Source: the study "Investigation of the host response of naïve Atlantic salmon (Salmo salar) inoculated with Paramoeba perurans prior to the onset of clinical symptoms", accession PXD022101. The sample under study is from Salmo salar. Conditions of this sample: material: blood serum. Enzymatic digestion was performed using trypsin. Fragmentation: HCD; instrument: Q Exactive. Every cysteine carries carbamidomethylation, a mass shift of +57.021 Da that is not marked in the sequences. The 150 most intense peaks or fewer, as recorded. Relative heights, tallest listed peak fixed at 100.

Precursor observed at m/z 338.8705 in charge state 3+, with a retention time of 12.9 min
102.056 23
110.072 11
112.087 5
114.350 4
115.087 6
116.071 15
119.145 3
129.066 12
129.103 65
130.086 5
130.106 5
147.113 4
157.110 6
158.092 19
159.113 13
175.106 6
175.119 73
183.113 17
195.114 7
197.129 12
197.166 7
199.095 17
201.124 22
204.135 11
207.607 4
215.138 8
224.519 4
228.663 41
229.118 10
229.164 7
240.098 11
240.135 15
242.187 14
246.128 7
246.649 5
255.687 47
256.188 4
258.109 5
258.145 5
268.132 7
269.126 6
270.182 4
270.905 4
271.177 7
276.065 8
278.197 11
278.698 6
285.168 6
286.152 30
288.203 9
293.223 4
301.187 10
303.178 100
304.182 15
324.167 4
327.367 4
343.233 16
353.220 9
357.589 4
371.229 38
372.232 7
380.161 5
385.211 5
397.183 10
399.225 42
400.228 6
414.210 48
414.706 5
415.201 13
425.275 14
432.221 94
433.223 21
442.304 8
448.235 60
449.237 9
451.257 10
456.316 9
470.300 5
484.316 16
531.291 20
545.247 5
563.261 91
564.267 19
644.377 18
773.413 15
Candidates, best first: {"IKEIVEQR": "99%"}
PTMs: none
Elemental formula: C44H79N13O14
Monoisotopic mass: 1013.5869 Da
Error: +2.7 ppm
Bond coverage: 7 of 7
Source protein: Apolipoprotein A-I (APOA1, B5XBH3)
Location: 143-150
Peak assignments: Imm-E (102.056); Imm-R-NH3 (112.087); y(1)-H2O (157.110); y(1)-NH3 (158.092); y(1) (175.119); VE-CO internal (201.124); y(3)-H2O^2+ (207.607); VE internal (229.118); EQ-H2O internal (240.098); KE-H2O internal (240.135); b(2) (242.187); EQ internal (258.109); KE internal (258.145); y(2)-H2O (285.168); y(2)-NH3 (286.152); y(2) (303.178); y(2) isotope (304.182); a(3) (343.233); b(3)-H2O (353.220); b(3) (371.229); b(3) isotope (372.232); y(3)-H2O (414.210); y(3) (432.221); y(3) isotope (433.223); y(7)^2+ (451.257); a(4) (456.316); KEIV internal (470.300); b(4) (484.316); y(4) (531.291); y(5) (644.377); y(6) (773.413)